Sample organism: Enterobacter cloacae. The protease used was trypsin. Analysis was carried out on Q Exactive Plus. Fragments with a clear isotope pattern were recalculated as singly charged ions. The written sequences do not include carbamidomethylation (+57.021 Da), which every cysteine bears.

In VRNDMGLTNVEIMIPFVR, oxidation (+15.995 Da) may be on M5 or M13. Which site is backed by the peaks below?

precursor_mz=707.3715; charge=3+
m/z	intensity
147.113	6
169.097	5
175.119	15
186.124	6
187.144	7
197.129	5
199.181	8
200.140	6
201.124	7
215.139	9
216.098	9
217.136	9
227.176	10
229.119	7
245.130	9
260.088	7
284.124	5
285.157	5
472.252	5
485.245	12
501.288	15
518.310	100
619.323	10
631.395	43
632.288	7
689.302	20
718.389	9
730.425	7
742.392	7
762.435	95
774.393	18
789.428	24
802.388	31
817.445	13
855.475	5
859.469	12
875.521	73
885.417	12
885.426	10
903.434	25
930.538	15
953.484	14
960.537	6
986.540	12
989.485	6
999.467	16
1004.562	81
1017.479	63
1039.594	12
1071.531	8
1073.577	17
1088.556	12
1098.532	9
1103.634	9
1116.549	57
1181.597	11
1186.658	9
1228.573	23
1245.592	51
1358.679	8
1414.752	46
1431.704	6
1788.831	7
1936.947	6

What is seen for y6 at 762.435, y7 at 875.521 and y8 at 1004.562 fits M5 and does not fit M13. VRNDM[+15.9949]GLTNVEIMIPFVR, with M5 as the site.

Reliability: 0.99
Labelled peaks:
  175.119 y1
  187.144 LT-CO internal
  197.129 LT-H2O internal
  201.124 VE-CO internal
  215.139 LT internal
  216.098 TN internal
  217.136 IM-CO internal
  229.119 VE internal
  245.130 IM internal
  485.245 b4
  501.288 y4-NH3
  518.310 y4
  631.395 y5
  632.288 b5
  689.302 b6
  762.435 y6
  774.393 a7
  802.388 b7
  875.521 y7
  885.426 b8-H2O
  903.434 b8
  953.484 b9-CH4SO
  989.485 a9
  999.467 b9-H2O
  1004.562 y8
  1017.479 b9
  1088.556 a10
  1098.532 b10-H2O
  1103.634 y9
  1116.549 b10
  1181.597 b11-CH4SO
  1228.573 b11-NH3
  1245.592 b11
  1358.679 b12